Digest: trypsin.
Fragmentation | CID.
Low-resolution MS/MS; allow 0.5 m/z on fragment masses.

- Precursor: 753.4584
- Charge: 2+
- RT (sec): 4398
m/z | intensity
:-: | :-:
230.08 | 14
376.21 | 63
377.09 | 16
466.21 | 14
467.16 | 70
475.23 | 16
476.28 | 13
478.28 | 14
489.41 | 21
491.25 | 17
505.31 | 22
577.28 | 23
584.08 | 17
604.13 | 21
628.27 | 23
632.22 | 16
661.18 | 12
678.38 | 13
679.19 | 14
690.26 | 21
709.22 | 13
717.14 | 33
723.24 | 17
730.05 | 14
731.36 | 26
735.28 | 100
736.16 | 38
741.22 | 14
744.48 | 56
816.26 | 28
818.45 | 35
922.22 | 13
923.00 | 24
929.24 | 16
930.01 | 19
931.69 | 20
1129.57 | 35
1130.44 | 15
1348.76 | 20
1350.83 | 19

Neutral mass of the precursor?
Take the m/z, subtract 1.00728, multiply what remains by 2, and you get 1504.902 Da.

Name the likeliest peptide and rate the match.
[+229.1629]-FTVIQLVGMLR (0.99)

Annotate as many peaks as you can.
mz,ion
478.28,b2
577.28,b3
690.26,b4
744.48,prec-H2O²⁺
816.26,y7
818.45,b5
929.24,y8
931.69,b6
1129.57,y10
1130.44,y10+i